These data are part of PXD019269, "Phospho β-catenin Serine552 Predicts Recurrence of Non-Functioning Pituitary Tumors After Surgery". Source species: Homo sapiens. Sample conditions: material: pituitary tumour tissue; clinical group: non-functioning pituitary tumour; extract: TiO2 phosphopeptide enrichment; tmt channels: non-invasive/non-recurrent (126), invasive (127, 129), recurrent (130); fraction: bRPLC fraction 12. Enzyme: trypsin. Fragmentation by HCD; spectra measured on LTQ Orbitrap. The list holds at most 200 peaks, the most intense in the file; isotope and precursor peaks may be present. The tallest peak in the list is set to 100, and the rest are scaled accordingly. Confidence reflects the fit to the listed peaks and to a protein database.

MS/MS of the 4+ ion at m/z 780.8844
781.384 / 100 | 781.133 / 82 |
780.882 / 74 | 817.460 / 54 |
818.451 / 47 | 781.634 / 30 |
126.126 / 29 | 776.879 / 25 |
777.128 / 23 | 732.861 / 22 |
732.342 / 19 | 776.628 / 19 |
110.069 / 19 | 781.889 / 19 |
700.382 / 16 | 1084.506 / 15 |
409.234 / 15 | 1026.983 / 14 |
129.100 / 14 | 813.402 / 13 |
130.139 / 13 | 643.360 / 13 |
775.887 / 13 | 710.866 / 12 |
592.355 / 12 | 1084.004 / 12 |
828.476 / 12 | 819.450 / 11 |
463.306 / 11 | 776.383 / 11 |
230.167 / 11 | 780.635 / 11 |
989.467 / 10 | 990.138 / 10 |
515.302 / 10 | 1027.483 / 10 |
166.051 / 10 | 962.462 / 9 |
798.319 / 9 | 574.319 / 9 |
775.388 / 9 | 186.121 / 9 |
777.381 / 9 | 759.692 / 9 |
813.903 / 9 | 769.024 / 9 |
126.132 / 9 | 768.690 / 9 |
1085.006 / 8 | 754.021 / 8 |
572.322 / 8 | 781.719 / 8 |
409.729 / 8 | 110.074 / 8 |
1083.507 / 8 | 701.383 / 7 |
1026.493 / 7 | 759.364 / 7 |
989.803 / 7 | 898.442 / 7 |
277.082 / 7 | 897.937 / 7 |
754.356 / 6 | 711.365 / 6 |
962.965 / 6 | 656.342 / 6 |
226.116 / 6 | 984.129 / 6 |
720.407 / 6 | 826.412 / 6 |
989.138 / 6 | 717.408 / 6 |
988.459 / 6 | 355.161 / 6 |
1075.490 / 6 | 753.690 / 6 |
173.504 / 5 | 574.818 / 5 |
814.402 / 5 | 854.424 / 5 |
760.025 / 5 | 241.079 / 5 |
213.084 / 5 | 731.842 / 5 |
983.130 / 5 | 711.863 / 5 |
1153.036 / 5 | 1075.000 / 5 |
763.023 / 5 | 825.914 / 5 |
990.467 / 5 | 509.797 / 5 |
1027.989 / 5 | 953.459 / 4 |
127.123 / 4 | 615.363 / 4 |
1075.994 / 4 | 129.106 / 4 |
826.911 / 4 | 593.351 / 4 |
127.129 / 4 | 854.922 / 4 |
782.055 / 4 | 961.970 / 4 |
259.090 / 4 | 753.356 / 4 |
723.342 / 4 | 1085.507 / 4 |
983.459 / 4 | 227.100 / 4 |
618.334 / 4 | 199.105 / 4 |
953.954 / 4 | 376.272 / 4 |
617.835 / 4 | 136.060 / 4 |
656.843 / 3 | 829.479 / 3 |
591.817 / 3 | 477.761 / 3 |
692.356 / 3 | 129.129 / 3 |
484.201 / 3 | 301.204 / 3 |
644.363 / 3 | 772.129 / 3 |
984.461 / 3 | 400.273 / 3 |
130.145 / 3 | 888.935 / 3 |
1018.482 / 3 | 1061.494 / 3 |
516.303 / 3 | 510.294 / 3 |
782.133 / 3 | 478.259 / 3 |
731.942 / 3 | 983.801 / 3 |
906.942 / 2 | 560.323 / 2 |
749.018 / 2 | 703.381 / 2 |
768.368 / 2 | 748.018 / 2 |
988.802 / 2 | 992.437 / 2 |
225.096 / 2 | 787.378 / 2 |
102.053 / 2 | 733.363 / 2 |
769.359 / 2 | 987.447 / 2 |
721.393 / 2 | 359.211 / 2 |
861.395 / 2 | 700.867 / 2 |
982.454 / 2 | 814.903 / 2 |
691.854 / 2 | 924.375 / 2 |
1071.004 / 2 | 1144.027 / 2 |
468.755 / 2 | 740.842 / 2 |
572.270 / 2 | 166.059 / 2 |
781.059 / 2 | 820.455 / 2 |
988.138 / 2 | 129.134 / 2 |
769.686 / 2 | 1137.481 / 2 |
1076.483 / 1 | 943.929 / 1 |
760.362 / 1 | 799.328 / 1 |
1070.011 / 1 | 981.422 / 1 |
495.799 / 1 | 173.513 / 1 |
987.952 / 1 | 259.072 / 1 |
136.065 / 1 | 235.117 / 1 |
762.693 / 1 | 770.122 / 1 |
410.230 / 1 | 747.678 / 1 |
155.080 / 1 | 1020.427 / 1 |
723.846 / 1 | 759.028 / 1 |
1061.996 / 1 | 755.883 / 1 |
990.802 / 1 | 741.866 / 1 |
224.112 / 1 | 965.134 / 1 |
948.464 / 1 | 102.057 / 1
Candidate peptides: {"[+229.1629]-EK[+229.1629]SSQESGEETGSQEN[+0.9840]HPQESK[+229.1629]": 0.65, "[+229.1629]-EK[+229.1629]SSQESGEETGSQ[+0.9840]ENHPQESK[+229.1629]": 0.35}
Protein match: Secretogranin-1 (CHGB, P05060) | Position in protein: 233-254 | Protein's organism: Homo sapiens
Matched peaks (top candidate):
y1: 376.272
y2: 463.306
y3: 592.355
y4: 720.407
y5: 817.460
y5++: 409.234
y6++: 477.761
y15++: 943.929
y16++: 987.447
b1: 359.211
b5++: 509.797
b6++: 574.319
b7++: 617.835
b9++: 710.866
b10++: 775.388
b11++: 825.914
b12++: 854.424
b13++: 897.937
b14++: 961.970
b15++: 1026.493
b16++: 1084.004
b17+++: 768.690
y4-NH3: 703.381
y6-H2O++: 468.755
b13-H2O++: 888.935
b14-NH3++: 953.459
b16-H2O++: 1075.000
b17-NH3++: 1144.027
prec-NH3++++: 776.628
prec++++: 780.882
internal-PQE: 355.161
imm E: 102.053
imm H: 110.069
intact tag: 230.167
reporter ion: 126.126
reporter ion: 126.132
reporter ion: 127.123
reporter ion: 127.129
reporter ion: 129.129
reporter ion: 129.134
reporter ion: 130.139
reporter ion: 130.145
y6++ M+1: 478.259
b5++ M+1: 510.294
b6++ M+1: 574.818
b7++ M+1: 618.334
b9++ M+1: 711.365
b9++ M+2: 711.863
b17+++ M+1: 769.024
b17+++ M+2: 769.359
b10++ M+1: 775.887
b10++ M+2: 776.383
prec-NH3++++ M+1: 776.879
prec-NH3++++ M+2: 777.128
prec-NH3++++ M+3: 777.381
prec++++ M+1: 781.133
prec++++ M+2: 781.384
prec++++ M+3: 781.634
b11++ M+1: 826.412
b11++ M+2: 826.911
b12++ M+1: 854.922
b13++ M+1: 898.442
b14-NH3++ M+1: 953.954
y16++ M+1: 987.952
b16++ M+1: 1084.506
b16++ M+2: 1085.006
b16++ M+3: 1085.507